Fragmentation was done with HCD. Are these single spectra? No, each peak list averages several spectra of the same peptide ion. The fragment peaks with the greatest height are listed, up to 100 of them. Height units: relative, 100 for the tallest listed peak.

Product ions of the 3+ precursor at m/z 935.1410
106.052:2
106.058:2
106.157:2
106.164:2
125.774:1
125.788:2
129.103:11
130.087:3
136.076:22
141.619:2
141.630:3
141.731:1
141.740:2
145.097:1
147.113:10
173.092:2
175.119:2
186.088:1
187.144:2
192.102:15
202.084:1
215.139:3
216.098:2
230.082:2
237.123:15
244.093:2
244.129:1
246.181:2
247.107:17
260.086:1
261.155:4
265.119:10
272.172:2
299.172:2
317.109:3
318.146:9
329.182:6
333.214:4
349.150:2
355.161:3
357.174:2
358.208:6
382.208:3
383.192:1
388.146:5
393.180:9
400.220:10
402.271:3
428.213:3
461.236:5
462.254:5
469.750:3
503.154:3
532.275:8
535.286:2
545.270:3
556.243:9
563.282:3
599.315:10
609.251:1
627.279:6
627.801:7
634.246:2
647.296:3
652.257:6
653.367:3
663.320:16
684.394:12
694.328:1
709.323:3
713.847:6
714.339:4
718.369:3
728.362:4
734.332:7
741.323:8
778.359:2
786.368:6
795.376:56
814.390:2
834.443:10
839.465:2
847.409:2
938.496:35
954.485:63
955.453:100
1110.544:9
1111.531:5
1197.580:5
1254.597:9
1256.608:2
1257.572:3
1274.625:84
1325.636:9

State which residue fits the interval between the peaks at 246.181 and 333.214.
A residue mass of 87.032, that of serine (S), matches the observed gap of 87.033.

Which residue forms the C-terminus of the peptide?
K = lysine.

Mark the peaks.
129.103 (y1-H2O), 130.087 (y1-NH3), 136.076 (imm Y), 147.113 (y1), 202.084 (int GSG), 216.098 (int AGS), 246.181 (y2), 260.086 (int SGD), 317.109 (int GSGD), 333.214 (y3), 383.192 (int GDPL), 393.180 (int YTAG), 461.236 (y8-NH3++), 462.254 (y4), 469.750 (y8++), 599.315 (y5), 627.801 (y12++), 663.320 (y13++), 713.847 (y14++), 714.339 (y14++ M+1), 728.362 (y6), 786.368 (y15-H2O++), 795.376 (y15++), 938.496 (y8), 1110.544 (y10), 1111.531 (y10 M+1), 1197.580 (y11), 1254.597 (y12), 1325.636 (y13)

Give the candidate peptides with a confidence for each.
M[+15.9949]FPQILVNVRYTAGSGDPLEHESVK, fairly high

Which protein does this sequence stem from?
Phosphoglucosamine mutase (glmM, P31120), residues 368 to 392.

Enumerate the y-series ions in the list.
y1, y2, y3, y4, y5, y6, y8, y10, y11, y12, y13, y14 and y15.

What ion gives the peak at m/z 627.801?
What appears at m/z 627.801 is y12++, namely the last 12 residues (GSGDPLEHESVK), charge 2+.